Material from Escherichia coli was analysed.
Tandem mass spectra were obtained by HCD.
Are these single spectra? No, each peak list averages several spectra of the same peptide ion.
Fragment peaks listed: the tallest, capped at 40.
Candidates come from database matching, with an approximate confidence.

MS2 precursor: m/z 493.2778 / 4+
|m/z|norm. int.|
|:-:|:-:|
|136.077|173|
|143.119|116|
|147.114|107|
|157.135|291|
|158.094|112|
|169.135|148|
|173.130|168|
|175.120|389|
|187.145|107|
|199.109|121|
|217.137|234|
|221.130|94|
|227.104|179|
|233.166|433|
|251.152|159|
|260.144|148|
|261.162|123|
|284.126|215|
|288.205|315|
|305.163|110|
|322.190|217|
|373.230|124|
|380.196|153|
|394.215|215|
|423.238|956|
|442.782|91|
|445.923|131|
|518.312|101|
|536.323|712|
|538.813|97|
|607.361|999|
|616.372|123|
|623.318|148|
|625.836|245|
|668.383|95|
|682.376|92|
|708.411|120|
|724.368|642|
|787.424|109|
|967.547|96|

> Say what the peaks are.
175.120 y1 +R, 322.190 y2 +F, 423.238 y3 +T, 536.323 y4 +L, 607.361 y5 +A, 260.144 b2 +MK, 373.230 b3 +I, 967.547 b8, 625.836 b11^2 +PEG, 682.376 b12^2 +I, 158.094 y1-NH3, 305.163 y2-NH3, 518.312 y4-H2O, 199.109 internal-PE-CO, 227.104 internal-PE, 284.126 internal-PEG

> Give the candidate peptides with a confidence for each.
MKITDHKLPEGIALTFR - confident

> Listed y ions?
y1, y2, y3, y4 and y5.

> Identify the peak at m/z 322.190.
The ion at m/z 322.190 is y2, corresponding to the last 2 residues (FR), charge 1+.

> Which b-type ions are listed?
b2, b3, b8, b11 and b12.